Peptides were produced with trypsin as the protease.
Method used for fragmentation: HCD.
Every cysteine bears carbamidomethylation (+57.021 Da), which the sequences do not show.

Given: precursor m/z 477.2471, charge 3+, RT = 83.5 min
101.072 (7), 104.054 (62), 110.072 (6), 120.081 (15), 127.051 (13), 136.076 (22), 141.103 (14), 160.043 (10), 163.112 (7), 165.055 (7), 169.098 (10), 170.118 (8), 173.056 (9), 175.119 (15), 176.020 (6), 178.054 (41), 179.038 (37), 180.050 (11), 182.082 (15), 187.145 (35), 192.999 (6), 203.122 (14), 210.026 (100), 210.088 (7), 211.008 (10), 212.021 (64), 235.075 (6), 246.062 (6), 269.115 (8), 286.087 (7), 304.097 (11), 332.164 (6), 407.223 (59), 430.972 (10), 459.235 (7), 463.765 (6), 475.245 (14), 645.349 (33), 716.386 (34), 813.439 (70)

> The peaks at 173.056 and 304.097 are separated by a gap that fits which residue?
Observed 131.041, residue mass 131.040, matched to methionine (M).

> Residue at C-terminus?
That is arginine (R).

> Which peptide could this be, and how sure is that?
GDMVTLPAGIYHR
Confidence in the match: secure, 99%

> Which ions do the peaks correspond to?
y7	813.44
M immonium	104.05
y7^2	407.22
y6	716.39
y5	645.35
Y immonium	136.08
y1	175.12
y3	475.25
PA-28 internal	141.10
b3	304.10
PA internal	169.10
b2	173.06
b3-18	286.09
MVT internal	332.16
H immonium	110.07
y8^2	463.77

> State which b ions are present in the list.
b2 and b3.